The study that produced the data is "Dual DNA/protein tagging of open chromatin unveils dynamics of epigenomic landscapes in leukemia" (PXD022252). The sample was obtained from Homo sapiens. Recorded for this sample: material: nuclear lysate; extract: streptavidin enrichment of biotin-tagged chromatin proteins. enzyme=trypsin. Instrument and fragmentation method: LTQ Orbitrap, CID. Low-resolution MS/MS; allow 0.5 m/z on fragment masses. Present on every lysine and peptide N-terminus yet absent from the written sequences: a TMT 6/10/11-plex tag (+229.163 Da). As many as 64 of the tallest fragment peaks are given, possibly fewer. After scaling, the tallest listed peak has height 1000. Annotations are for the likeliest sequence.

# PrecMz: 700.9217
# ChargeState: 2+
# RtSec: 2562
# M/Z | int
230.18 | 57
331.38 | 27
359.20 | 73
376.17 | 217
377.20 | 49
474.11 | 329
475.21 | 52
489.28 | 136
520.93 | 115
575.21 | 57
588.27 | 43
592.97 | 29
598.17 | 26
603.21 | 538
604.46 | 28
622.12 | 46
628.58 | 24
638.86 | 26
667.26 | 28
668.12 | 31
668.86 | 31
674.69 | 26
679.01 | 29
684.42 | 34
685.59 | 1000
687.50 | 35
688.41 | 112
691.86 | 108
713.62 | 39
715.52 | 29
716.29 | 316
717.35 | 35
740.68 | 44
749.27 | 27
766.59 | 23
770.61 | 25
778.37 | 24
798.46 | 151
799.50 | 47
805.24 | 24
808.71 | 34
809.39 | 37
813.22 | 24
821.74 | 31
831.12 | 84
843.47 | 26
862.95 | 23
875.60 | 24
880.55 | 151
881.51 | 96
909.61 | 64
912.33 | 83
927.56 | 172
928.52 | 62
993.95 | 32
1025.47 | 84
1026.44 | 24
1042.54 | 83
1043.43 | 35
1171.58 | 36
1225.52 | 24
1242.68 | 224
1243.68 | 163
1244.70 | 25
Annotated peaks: {"376.17": "y1", "489.28": "y2", "588.27": "y3", "685.59": "y4", "798.46": "y5", "927.56": "y6", "1042.54": "y7", "474.11": "b2", "603.21": "b3", "716.29": "b4", "813.22": "b5", "912.33": "b6", "1025.47": "b7", "909.61": "y6-H2O", "575.21": "a3", "691.86": "p-H2O^2+", "377.20": "y1 isotope", "475.21": "b2 isotope", "717.35": "b4 isotope", "799.50": "y5 isotope", "928.52": "y6 isotope", "1026.44": "b7 isotope", "1043.43": "y7 isotope"}
Proposed sequence: EDEIPVLK
Match probability: 99%
Modified residues: only the fixed ones; Calculated monoisotopic mass: 1399.8328 Da; Precursor error: -2.8 ppm; Intensity explained: 65%; Backbone bonds with an ion: 7 of 7; Precursor neutral mass: 1399.829 Da